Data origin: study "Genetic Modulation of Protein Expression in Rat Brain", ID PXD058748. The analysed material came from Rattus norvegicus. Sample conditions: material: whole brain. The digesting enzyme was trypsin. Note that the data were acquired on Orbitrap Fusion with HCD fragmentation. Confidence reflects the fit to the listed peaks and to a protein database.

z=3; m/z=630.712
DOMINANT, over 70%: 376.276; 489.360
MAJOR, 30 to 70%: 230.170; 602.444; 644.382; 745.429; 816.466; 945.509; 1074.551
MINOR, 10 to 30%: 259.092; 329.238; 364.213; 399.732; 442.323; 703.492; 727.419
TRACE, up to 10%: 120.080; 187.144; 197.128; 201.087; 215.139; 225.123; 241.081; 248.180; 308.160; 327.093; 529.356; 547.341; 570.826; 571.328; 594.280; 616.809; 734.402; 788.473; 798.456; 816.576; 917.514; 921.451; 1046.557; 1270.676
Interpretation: [TMT6plex]-VISDTAEELTLIK[TMT6plex]
Match confidence: 99%
Modifications: a TMT 6/10/11-plex tag on the N-terminus and a TMT 6/10/11-plex tag on K13
Calculated monoisotopic mass: 1889.1127 Da
Share of listed intensity explained: 86%
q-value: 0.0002
Protein's organism: Rattus norvegicus
Observed mass: 1889.114 Da
Order taken from the database: none
Fragment matches:
| m/z | ion |
|---|---|
| 187.144 | LT-CO internal |
| 197.128 | LT-H2O internal |
| 201.087 | AE internal |
| 215.139 | LT internal |
| 230.170 | whole tag |
| 241.081 | EE-H2O internal |
| 259.092 | EE internal |
| 329.238 | b1 |
| 376.276 | y1 |
| 442.323 | b2 |
| 489.360 | y2 |
| 529.356 | b3 |
| 602.444 | y3 |
| 644.382 | b4 |
| 703.492 | y4 |
| 727.419 | b5-H2O |
| 745.429 | b5 |
| 788.473 | a6 |
| 798.456 | b6-H2O |
| 816.466 | b6 |
| 816.576 | y5 |
| 917.514 | a7 |
| 945.509 | b7 |
| 1046.557 | a8 |
| 1074.551 | b8 |
| 1270.676 | b10-H2O |